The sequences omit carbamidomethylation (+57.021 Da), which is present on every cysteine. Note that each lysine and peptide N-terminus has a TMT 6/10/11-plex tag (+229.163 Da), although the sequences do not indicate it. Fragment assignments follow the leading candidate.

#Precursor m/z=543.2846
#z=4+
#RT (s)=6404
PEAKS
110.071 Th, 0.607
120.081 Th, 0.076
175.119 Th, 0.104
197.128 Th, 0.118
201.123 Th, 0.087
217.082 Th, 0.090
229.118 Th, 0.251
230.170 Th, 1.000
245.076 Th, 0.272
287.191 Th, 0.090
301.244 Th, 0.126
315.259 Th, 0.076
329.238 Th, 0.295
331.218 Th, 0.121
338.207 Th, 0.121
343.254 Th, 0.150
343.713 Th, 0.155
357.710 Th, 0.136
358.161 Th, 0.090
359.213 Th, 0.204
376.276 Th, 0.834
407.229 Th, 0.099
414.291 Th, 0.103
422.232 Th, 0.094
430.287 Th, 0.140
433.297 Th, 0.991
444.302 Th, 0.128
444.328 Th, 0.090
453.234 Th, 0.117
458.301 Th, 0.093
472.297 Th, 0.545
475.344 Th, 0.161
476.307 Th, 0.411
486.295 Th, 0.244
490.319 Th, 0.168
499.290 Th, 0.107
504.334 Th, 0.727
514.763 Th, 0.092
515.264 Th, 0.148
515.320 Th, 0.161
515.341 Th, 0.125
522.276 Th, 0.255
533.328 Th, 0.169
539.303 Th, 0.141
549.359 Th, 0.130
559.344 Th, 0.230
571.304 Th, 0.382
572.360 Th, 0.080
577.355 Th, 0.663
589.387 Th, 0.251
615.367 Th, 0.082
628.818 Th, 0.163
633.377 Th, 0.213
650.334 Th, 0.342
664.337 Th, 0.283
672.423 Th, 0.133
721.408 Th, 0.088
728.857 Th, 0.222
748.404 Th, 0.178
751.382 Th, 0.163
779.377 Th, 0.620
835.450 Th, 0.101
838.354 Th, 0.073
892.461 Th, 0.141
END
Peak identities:
230.170: tag ion
376.276: y_1+
577.355: b_3+
110.071: immonium H
476.307: b_2+
571.304: y_9++
329.238: b_1+
664.337: y_11++
559.344: b_3-H2O+
728.857: y_12++
490.319: y_2+
628.818: y_10++
515.264: b_7++
357.710: b_4++
549.359: a_3+
301.244: a_1+
422.232: b_5++
458.301: b_2-H2O+
514.763: y_8++
120.081: immonium F
Rank 1: VFTHEADLSGVTGDNK, carrying a sodium ion in place of a proton (+21.982 Da) at an undetermined site
Posterior probability: 0.90

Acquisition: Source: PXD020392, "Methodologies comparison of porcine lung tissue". Origin (species): Sus scrofa domesticus. Experimental condition: material: lung tissue; tmt mix: control and hydrogen sulfide inhalation lung samples; fraction: fraction 4. Cleavage enzyme: trypsin. Fragmentation: HCD; instrument: Orbitrap Fusion Lumos.